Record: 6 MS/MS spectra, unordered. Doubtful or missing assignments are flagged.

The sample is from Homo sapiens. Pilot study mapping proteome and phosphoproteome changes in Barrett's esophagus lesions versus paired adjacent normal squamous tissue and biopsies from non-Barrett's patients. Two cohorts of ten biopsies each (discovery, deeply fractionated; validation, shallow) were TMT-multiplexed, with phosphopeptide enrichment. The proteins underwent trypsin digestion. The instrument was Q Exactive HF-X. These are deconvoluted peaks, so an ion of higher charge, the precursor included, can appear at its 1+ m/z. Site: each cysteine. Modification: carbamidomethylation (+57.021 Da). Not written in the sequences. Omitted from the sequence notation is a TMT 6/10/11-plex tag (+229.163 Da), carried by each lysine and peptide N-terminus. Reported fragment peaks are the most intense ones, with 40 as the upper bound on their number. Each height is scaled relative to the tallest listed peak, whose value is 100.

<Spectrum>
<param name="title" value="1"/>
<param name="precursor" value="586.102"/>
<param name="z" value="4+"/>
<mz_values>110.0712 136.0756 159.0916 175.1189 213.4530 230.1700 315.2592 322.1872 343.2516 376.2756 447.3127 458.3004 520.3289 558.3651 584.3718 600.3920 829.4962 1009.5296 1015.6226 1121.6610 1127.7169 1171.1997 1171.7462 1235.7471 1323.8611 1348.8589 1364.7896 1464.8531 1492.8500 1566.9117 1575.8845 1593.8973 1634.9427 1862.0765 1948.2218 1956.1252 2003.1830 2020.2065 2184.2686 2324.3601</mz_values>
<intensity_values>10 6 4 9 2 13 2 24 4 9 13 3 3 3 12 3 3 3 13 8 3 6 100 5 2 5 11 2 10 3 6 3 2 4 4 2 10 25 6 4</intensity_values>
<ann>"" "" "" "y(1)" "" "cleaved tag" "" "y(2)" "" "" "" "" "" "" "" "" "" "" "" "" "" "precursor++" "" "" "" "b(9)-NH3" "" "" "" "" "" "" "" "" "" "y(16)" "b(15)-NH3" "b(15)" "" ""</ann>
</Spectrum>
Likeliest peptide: RPIKGAAGRPLELSDFR (60%); else none of these (40%)

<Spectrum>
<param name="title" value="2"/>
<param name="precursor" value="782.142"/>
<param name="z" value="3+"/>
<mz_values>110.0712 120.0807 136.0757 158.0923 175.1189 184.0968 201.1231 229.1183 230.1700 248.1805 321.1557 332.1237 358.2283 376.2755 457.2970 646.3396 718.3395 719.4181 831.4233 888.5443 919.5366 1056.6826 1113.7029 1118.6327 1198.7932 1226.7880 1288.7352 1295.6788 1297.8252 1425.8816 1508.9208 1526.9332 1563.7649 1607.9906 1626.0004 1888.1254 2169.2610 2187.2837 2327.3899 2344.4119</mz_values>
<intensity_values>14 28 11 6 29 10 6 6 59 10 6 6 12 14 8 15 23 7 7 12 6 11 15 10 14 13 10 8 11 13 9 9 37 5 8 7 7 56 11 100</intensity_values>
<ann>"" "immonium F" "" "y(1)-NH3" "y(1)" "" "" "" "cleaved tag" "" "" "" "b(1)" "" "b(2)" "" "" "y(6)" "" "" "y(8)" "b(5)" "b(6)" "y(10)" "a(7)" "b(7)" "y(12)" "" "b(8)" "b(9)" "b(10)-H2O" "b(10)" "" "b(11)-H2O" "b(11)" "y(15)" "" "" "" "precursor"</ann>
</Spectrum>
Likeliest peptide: QVLKEGIAQTVFLGLNR (99%)

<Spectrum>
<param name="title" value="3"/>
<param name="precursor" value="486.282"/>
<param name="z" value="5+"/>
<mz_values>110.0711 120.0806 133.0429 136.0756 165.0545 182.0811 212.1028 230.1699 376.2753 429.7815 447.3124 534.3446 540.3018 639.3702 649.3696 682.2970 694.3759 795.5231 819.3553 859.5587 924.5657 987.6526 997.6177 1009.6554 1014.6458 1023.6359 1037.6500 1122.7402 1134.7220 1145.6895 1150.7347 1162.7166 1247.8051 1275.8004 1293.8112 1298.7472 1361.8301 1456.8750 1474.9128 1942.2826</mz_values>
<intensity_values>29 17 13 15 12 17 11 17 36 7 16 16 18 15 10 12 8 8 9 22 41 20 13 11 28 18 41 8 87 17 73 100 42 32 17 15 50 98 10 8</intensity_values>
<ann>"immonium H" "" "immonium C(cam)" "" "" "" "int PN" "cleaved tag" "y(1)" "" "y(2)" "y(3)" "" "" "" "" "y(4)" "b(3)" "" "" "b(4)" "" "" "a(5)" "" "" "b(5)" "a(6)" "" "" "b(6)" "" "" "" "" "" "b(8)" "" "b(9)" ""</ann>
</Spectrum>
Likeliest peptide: KAHEILPNLVCCSAK (99%)

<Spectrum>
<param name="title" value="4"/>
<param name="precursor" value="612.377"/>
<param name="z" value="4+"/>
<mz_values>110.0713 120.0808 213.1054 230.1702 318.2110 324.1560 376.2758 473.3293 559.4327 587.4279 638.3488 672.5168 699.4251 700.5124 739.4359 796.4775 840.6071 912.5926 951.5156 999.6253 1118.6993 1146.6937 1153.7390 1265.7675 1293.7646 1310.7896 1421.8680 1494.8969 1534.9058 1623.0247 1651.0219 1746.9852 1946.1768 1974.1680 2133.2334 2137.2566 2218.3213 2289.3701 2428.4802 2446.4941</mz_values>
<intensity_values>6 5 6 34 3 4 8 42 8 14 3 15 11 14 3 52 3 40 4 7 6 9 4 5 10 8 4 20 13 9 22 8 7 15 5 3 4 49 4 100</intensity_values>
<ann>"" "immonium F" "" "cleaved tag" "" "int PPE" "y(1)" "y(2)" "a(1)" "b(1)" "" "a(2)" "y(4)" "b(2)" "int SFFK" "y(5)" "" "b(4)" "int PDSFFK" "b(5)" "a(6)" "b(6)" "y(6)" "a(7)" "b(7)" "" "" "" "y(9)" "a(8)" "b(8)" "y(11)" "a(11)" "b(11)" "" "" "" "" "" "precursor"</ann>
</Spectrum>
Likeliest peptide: KLPDSFFKPPEPK (99%)

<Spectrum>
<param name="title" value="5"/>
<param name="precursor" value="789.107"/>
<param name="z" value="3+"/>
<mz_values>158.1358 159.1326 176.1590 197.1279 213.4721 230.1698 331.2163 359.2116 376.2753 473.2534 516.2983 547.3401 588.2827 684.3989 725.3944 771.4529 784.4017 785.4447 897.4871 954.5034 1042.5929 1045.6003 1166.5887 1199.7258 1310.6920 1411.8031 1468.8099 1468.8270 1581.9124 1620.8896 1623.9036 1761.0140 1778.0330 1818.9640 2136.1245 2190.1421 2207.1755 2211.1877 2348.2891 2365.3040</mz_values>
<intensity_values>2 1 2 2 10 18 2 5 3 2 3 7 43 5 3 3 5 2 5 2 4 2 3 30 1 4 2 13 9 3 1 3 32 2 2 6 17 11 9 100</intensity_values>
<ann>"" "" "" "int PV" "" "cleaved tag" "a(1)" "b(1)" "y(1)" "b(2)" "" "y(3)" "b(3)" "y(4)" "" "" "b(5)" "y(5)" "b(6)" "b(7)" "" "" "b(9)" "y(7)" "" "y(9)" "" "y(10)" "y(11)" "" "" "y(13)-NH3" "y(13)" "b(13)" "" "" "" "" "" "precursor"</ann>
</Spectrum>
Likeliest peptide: ENDPVLGPDGKTHGNK (99%)

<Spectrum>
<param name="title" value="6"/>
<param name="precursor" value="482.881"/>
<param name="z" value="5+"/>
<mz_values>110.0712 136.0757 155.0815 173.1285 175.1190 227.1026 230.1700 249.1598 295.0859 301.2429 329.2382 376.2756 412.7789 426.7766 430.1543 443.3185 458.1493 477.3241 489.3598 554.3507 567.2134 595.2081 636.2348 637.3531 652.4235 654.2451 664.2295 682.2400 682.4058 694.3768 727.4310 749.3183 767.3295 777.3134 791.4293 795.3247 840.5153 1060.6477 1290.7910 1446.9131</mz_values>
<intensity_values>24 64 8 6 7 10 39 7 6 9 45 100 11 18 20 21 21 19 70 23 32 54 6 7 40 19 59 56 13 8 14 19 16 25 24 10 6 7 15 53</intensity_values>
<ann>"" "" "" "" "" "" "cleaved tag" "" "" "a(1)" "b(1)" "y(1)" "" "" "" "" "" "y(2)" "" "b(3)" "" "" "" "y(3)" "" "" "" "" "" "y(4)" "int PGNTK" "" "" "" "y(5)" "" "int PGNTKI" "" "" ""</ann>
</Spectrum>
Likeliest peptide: VPQPGNTKIPEPGCTK (90%)